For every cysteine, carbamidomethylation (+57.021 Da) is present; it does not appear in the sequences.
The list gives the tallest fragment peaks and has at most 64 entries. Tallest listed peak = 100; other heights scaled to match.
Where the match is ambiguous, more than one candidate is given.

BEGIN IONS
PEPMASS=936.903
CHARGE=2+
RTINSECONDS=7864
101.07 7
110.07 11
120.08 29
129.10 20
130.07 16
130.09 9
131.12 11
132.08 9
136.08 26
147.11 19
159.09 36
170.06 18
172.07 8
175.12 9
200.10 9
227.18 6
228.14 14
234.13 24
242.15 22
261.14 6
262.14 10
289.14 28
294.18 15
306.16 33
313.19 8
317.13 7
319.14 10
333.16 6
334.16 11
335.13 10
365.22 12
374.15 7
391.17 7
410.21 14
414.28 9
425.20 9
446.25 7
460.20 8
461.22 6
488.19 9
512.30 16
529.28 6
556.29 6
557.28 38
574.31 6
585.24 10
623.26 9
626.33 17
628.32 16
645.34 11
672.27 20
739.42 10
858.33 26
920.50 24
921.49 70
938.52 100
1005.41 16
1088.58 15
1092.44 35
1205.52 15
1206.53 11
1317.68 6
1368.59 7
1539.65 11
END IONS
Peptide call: WFGNYLSFGESCYDK
Estimated confidence: 99%
Other possibilities: none
Bonds covered: 12 of 14 | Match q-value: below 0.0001 | Observed mass: 1871.791 Da | Residues the ladder does not order: W1-F2, G9-E10
Fragment assignments: 147.11 = y1, 262.14 = y2, 425.20 = y3, 585.24 = y4, 672.27 = y5, 858.33 = y7, 1005.41 = y8, 1092.44 = y9, 1205.52 = y10, 1368.59 = y11, 1539.65 = y13, 334.16 = b2, 391.17 = b3, 129.10 = y1-18, 130.09 = y1-17, 488.19 = b4-17, 306.16 = a2, 319.14 = internal FGN, 335.13 = internal GNY, 120.08 = F immonium, 136.08 = Y immonium, 159.09 = W immonium

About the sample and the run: Sampled organism(s): Candida albicans. The sample: material: isolated mitochondria; extract: FASP trypsin digest. Peptides were generated by digestion with trypsin. Fragment spectra were generated by HCD and measured on LTQ Orbitrap Elite.